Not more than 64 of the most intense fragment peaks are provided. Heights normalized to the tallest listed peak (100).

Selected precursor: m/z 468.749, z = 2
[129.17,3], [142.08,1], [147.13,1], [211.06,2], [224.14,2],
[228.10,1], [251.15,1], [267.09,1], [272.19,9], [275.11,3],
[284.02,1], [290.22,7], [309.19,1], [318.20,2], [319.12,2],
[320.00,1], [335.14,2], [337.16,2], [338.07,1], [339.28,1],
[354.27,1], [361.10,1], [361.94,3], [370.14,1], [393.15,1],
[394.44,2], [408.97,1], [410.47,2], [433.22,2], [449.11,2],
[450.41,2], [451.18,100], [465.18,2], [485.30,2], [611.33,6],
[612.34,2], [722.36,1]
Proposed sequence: VQGS[Phospho]PLKK
Estimated probability: 99%
Mods: phosphorylation on S4 | Formula: C38H70N11O14P | Calculated monoisotopic mass: 935.4841 Da | Share of listed intensity explained: 65% | Bonds covered: 1 of 7 | From protein: A-kinase anchor protein 12 (Akap12, Q9WTQ5) | Position in protein: 495-502 | Protein's organism: Mus musculus | Observed mass: 935.483 Da
Annotated peaks: 451.18 [b5-H3PO4] | 611.33 [y6-H3PO4] | 275.11 [y2] | 129.17 [y1-H2O] | 612.34 [y6-H3PO4 isotope]

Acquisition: The analysed material came from Mus musculus. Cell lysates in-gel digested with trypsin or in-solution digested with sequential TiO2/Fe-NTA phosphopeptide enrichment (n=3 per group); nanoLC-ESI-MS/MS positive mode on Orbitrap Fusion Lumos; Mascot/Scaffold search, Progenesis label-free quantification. Instrument = Orbitrap Fusion Lumos. Expect fragment mass errors of up to 0.5 m/z.